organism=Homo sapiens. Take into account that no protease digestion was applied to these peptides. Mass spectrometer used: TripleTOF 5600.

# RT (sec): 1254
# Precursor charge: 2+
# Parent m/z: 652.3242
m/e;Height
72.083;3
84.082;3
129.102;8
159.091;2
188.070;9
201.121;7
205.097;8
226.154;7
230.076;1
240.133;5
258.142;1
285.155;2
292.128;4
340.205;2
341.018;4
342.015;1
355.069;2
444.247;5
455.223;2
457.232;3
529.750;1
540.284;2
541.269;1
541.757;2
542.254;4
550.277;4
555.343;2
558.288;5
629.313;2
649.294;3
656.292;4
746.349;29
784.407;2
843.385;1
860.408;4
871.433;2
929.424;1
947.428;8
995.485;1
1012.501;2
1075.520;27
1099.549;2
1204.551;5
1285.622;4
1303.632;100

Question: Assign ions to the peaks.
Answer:
immonium V 72.08
immonium K-NH3 84.08
immonium W 159.09
a2 201.12
y1 205.10
int(PK) 226.15
int(ND) 230.08
y2 292.13
b4 444.25
int(PKND) 455.22
y9-NH3^2+ 529.75
b5-H2O 540.28
b5-NH3 541.27
b10-NH3^2+ 541.76
int(PKNDS) 542.25
b10^2+ 550.28
b5 558.29
y5 649.29
y6 746.35
y8-H2O 929.42
y8 947.43
b9-NH3 995.49
b9 1012.50
y9 1075.52
b10 1099.55
y10 1204.55
precursor 1303.63

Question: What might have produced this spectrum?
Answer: VEKSNPKNDSW [confident]

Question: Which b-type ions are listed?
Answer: b4, b5, b9 and b10.